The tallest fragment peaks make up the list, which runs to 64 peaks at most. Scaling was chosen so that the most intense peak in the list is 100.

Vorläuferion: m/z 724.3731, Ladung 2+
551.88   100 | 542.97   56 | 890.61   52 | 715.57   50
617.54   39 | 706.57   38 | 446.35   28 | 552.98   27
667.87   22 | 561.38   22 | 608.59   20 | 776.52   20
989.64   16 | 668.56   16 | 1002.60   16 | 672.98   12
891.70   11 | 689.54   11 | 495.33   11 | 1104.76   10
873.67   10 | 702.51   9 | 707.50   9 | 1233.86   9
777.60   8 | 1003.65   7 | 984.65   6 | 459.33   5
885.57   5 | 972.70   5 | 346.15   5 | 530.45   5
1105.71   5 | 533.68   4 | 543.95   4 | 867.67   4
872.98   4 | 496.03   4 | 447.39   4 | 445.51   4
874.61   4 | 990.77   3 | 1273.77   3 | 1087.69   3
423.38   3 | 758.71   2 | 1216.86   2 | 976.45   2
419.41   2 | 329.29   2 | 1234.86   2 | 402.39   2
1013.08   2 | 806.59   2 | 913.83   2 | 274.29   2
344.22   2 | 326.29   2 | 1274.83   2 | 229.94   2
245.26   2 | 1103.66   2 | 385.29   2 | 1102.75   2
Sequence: LTEDVNSKDTAVR - tentative, 50% / ITEDVNSKDTAVR - tentative, 50%
Mass alone cannot separate the I and L versions.
Neutral mass: 1446.732 Da
Explained peaks (top candidate):
m/z 890.61: y8
m/z 715.57: p-H2O++
m/z 617.54: y11++
m/z 446.35: y4
m/z 667.87: y12++
m/z 561.38: y5
m/z 608.59: y11-H2O++
m/z 776.52: y7
m/z 989.64: y9
m/z 1002.60: b9
m/z 891.70: y8 iso1
m/z 689.54: y6
m/z 495.33: y9++
m/z 1104.76: y10
m/z 1233.86: y11
m/z 777.60: y7 iso1
m/z 1003.65: b9 iso1
m/z 984.65: b9-H2O
m/z 459.33: b4
m/z 972.70: y9-NH3
m/z 530.45: a5
m/z 1105.71: y10 iso1
m/z 447.39: y4 iso1
m/z 990.77: y9 iso1
m/z 1273.77: b12
m/z 1087.69: y10-NH3
m/z 1234.86: y11 iso1
m/z 274.29: y2
m/z 326.29: b3-H2O
m/z 1274.83: b12 iso1
m/z 1103.66: b10

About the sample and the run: Biological source: Staphylococcus aureus subsp. aureus str. Newman. Recorded for this sample: strain: Newman; material: cells; medium: chemically defined medium without methionine; treatment: methionine addition after methionine deprivation; dose: 10 mM methionine. enzyme=trypsin. MS2 resolution: low (0.5 m/z tolerance).